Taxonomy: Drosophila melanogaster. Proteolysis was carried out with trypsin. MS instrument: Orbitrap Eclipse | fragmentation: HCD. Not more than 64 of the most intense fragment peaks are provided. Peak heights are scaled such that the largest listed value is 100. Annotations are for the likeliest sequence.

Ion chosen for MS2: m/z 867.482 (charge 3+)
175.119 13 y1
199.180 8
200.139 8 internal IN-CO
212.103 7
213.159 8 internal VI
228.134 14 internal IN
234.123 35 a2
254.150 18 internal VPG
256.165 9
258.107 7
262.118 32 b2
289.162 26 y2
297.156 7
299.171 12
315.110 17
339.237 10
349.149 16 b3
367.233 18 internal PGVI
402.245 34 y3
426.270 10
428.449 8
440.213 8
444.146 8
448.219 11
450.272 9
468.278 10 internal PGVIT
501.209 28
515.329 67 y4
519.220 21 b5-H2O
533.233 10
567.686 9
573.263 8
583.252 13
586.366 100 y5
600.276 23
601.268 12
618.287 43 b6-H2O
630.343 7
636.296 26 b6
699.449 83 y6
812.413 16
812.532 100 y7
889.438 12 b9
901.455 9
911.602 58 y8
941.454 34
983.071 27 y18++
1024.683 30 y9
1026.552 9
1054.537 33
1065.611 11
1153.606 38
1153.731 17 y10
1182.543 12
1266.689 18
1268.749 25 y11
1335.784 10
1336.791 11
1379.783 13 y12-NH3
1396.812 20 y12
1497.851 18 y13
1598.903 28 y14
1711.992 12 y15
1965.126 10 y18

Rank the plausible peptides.
NFSSTVPGVITTQDELVLLALINR 99%

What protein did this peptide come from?
Methionine--tRNA ligase, cytoplasmic (MetRS, A1ZBE9), residues 656 to 679.

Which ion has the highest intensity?
For m/z 586.366, the assignment is y5: the last 5 residues (ALINR), charge 1+.